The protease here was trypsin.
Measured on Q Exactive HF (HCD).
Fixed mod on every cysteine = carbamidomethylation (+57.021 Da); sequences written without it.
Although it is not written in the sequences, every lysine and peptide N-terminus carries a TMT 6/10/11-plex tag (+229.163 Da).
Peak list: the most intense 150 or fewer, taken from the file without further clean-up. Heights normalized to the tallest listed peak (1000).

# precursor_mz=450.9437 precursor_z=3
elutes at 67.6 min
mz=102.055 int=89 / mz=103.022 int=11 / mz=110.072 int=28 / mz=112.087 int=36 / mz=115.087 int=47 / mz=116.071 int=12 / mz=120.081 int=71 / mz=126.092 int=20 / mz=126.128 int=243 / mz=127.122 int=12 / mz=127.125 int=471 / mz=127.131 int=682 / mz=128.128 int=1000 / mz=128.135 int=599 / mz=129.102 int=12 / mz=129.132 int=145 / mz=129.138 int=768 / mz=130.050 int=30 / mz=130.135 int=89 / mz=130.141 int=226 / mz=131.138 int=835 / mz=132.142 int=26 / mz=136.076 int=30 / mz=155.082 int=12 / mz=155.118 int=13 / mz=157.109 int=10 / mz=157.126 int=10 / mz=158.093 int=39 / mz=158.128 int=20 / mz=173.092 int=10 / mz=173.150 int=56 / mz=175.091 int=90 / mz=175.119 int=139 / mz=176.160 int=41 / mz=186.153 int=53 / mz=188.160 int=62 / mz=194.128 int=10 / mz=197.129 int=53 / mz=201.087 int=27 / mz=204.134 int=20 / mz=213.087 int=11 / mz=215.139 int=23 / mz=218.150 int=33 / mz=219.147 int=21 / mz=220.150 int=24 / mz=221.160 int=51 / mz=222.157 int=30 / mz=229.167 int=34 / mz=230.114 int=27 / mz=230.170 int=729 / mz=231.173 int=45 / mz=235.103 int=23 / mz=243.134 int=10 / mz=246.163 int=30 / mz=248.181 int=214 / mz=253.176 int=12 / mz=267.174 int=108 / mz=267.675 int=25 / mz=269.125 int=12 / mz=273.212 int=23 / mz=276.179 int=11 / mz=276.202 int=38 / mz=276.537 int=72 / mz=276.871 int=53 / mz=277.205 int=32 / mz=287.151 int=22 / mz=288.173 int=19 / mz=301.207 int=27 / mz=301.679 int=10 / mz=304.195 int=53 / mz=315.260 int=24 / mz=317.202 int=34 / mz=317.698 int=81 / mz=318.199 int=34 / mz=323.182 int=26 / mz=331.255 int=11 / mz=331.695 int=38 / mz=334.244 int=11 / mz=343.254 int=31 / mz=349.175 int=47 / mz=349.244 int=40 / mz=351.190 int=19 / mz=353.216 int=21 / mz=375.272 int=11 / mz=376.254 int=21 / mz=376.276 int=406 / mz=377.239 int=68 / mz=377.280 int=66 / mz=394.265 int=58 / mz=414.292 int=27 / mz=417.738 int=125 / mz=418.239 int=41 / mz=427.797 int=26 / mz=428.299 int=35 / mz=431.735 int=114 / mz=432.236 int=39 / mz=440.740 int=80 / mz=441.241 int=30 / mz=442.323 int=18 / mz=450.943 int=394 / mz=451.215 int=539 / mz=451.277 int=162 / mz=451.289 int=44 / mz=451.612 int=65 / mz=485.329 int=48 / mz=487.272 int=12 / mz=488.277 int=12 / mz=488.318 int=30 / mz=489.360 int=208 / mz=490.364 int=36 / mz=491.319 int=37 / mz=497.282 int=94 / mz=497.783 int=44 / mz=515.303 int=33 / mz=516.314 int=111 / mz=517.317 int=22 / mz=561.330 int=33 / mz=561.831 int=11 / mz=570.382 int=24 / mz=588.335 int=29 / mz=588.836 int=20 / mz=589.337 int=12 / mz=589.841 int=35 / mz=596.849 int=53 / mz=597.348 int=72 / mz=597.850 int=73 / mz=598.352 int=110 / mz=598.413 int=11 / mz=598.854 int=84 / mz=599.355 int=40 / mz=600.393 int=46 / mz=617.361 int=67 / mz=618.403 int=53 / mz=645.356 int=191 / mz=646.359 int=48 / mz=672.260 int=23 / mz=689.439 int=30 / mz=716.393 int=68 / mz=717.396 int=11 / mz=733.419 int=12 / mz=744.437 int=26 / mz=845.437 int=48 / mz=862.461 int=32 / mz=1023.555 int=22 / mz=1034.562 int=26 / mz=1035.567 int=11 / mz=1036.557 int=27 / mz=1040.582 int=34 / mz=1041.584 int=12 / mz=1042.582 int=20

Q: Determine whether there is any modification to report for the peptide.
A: No, nothing to report.

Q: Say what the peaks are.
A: 376.28 -> y1 +K | 489.36 -> y2 +L | 618.40 -> y3 +E | 689.44 -> y4 +A | 377.24 -> b1 +F | 267.17 -> b2^2 +R | 331.70 -> b3^2 +E | 733.42 -> b4 +A | 862.46 -> b5 +E | 431.74 -> b5^2 | 488.28 -> b6^2 +L | 600.39 -> y3-H2O | 516.31 -> b2-NH3 | 645.36 -> b3-NH3 | 323.18 -> b3-NH3^2 | 716.39 -> b4-NH3 | 845.44 -> b5-NH3 | 349.24 -> a1 | 450.94 -> p^3 | 102.06 -> imm. E | 112.09 -> imm. R-NH3 | 120.08 -> imm. F | 230.17 -> whole tag | 126.13 -> tag reporter | 127.12 -> tag reporter | 127.13 -> tag reporter | 127.13 -> tag reporter | 128.13 -> tag reporter | 128.14 -> tag reporter | 129.13 -> tag reporter | 129.14 -> tag reporter | 130.14 -> tag reporter | 130.14 -> tag reporter | 131.14 -> tag reporter | 132.14 -> tag reporter M+1 | 231.17 -> whole tag M+1 | 267.68 -> b2^2 M+1 | 377.28 -> y1 M+1 | 432.24 -> b5^2 M+1 | 451.28 -> p^3 M+1 | 451.61 -> p^3 M+2 | 490.36 -> y2 M+1 | 517.32 -> b2-NH3 M+1 | 646.36 -> b3-NH3 M+1 | 717.40 -> b4-NH3 M+1

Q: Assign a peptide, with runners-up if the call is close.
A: FREAELK - highly likely; else FREAEIK - less likely
I/L variants: identical fragment masses.

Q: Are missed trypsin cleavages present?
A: 1, on the C-terminal side of R2.

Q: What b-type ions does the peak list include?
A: b1, b2, b3, b4, b5 and b6.

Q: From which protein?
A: Light harvesting protein (EHUX00137_LOCUS37737, A0A7S3THI0), residues 135 to 141; number of other genes with the same peptide: 5.

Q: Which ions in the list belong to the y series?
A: y1, y2, y3 and y4.